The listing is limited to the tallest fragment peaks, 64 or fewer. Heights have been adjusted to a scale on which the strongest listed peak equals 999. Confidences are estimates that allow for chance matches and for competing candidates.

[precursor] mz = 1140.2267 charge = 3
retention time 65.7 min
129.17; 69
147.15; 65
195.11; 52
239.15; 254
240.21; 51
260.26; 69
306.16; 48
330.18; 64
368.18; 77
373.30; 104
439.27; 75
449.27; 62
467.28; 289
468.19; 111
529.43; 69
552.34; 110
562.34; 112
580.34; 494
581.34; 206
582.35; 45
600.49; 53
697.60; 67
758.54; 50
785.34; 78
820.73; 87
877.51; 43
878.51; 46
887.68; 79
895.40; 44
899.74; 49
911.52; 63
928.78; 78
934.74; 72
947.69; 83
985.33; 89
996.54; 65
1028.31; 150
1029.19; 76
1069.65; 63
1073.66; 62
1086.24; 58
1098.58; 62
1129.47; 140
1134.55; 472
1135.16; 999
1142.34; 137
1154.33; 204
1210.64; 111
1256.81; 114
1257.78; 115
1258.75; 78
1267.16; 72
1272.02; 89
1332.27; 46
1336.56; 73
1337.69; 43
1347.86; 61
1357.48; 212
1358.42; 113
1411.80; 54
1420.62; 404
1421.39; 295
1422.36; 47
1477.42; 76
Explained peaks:
- y1 +K, 147.15
- y2 +I, 260.26
- y3 +L, 373.30
- y5 +GV, 529.43
- y8 +SAA, 758.54
- y9 +E, 887.68
- y14, 1256.81
- y15^2+ +H, 697.60
- y19^2+, 899.74
- y22^2+ +SLG, 1028.31
- y24^2+ +ND, 1142.34
- y26^2+ +EE, 1272.02
- y29^2+ +PAE, 1420.62
- b2 +HT, 239.15
- b3 +E, 368.18
- b4 +V, 467.28
- b5 +L, 580.34
- b8 +PAE, 877.51
- y1-H2O, 129.17
- b4-H2O, 449.27
- b5-H2O, 562.34
- b25-H2O^2+, 1257.78
- a5, 552.34
- prec-H2O^3+, 1134.55
- b4 isotope, 468.19
- b5 isotope, 581.34
What it could be:
#1 HTEVLPAEEENDSLGTESSHGAGALESAAGVLIK, 99%
Modified residues: none; Chemical formula: C144H232N40O56; Theoretical neutral mass: 3417.6536 Da; Precursor mass error: +1.4 ppm; Bond coverage: 16 of 33; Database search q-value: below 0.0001; Precursor neutral mass: 3417.658 Da; Stretches of unproven order: H1-T2, P6-E8, N11-D12, S13-G15, T16-S19, G21-L25, S27-A29, G30-V31

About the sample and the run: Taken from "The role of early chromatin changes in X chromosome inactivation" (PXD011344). Source organism: Mus musculus. The proteins underwent trypsin digestion. Mass spectrometer Orbitrap Fusion, fragmentation HCD. The fragment scans are low resolution (about ±0.5 m/z).